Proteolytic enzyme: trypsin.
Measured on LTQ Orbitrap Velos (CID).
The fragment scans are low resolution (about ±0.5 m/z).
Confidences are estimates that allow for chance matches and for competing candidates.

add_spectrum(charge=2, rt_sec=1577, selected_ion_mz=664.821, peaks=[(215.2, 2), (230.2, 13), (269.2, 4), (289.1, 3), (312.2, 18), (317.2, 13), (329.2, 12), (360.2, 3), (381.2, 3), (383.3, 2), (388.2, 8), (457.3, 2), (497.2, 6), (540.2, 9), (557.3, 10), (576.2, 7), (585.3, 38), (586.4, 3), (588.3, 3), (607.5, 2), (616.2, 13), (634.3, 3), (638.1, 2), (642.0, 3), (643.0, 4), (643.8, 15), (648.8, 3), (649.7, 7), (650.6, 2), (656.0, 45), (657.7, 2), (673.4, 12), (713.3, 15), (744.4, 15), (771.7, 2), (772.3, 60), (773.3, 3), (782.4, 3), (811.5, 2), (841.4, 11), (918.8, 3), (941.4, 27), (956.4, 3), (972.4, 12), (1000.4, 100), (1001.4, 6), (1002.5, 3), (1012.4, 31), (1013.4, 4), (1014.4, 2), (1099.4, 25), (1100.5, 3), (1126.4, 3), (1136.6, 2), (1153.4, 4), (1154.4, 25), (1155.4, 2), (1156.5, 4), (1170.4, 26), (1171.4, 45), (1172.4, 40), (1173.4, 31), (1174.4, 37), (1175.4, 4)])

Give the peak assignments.
- 289.1: a1
- 312.2: y3-NH3
- 317.2: b1
- 329.2: y3
- 360.2: a2
- 388.2: b2
- 540.2: y4-NH3
- 557.3: y4
- 588.3: a3
- 616.2: b3
- 656.0: parent-H2O++
- 673.4: b4
- 713.3: y6
- 744.4: a5
- 772.3: b5
- 773.3: b5 iso1
- 941.4: y7
- 972.4: a6
- 1000.4: b6
- 1001.4: b6 iso1
- 1012.4: y8
- 1013.4: y8 iso1
- 1126.4: a8
- 1136.6: b8-H2O
- 1154.4: b8
- 1155.4: b8 iso1

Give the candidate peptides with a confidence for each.
1. [TMT6plex]-SAC[Nethylmaleimide]GVC[Nethylmaleimide]PGR, probability 99%

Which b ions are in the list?
b1, b2, b3, b4, b5, b6 and b8.

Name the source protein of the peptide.
Large ribosomal subunit protein eL34 (Rpl34, Q9D1R9), residues 44 to 52.

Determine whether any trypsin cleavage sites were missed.
Count: 0.